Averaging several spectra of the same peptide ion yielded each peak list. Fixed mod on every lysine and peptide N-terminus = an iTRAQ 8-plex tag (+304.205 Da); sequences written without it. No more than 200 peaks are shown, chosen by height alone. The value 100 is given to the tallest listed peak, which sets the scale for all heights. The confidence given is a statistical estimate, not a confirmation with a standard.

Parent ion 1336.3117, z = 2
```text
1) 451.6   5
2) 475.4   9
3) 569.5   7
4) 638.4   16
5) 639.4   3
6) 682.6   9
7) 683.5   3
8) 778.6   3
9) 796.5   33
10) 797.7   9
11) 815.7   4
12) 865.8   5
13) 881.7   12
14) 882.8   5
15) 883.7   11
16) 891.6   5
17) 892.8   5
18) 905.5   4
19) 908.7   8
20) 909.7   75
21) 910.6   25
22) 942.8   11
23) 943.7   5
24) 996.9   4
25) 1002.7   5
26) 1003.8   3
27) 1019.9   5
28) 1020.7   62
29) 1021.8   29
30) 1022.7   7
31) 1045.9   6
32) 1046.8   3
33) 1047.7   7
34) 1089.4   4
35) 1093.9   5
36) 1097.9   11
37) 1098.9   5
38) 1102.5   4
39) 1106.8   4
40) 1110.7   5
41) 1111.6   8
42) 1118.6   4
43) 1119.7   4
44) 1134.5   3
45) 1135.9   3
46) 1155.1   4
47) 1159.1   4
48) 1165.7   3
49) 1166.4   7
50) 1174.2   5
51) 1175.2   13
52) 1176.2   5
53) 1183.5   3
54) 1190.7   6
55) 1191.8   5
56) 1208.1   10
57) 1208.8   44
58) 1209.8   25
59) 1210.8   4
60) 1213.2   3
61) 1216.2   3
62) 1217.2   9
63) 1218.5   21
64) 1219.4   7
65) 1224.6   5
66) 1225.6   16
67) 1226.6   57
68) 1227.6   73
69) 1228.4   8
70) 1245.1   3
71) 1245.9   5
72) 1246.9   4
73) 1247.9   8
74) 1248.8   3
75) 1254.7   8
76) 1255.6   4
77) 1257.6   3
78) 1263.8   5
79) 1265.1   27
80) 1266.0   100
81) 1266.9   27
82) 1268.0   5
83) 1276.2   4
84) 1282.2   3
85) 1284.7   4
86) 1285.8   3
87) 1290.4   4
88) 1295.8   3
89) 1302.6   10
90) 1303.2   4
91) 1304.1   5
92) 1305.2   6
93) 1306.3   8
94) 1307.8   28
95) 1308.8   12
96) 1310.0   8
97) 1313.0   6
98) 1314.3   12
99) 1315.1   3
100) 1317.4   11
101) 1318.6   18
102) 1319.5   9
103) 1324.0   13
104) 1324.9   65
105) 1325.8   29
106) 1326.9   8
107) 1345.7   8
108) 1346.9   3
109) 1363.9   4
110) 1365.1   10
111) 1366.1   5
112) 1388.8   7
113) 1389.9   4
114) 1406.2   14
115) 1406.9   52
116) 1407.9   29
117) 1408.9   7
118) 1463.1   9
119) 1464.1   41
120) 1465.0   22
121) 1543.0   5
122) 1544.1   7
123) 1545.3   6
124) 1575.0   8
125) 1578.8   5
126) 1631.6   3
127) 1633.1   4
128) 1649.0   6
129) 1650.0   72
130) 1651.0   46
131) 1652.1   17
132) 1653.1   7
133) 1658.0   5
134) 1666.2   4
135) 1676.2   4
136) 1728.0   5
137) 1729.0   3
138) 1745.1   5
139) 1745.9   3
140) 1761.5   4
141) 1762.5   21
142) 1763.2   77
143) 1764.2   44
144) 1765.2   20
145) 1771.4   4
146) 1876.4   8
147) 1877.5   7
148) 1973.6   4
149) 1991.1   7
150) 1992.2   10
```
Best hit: TYLNLPSDVVPATLKK, probability 0.99
Mods: only the fixed ones | Calculated mass: 2670.6088 Da | Bond coverage: 13 of 15 | Residues whose order the peaks leave open: T1-Y2, P11-A12
Labelled peaks:
* 451.6 = y1
* 883.7 = y2
* 996.9 = y3
* 1097.9 = y4
* 1266.0 = y6
* 1365.1 = y7
* 1464.1 = y8
* 1666.2 = y10
* 1763.2 = y11
* 569.5 = b2
* 682.6 = b3
* 796.5 = b4
* 909.7 = b5
* 1093.9 = b7
* 1208.8 = b8
* 1307.8 = b9
* 1406.9 = b10
* 1575.0 = b12
* 865.8 = y2-H2O
* 1247.9 = y6-H2O
* 1745.1 = y11-H2O
* 778.6 = b4-H2O
* 891.6 = b5-H2O
* 1190.7 = b8-H2O
* 1388.8 = b10-H2O
* 1658.0 = b13-H2O
* 881.7 = a5
* 683.5 = b3 isotope
* 797.7 = b4 isotope
* 910.6 = b5 isotope
* 1098.9 = y4 isotope
* 1209.8 = b8 isotope
* 1248.8 = y6-H2O isotope
* 1266.9 = y6 isotope
* 1308.8 = b9 isotope
* 1366.1 = y7 isotope
* 1407.9 = b10 isotope
* 1465.0 = y8 isotope
* 1764.2 = y11 isotope

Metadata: Species: Arabidopsis thaliana. For these spectra the fragmentation method was CID. Low-resolution MS/MS; allow 0.5 m/z on fragment masses.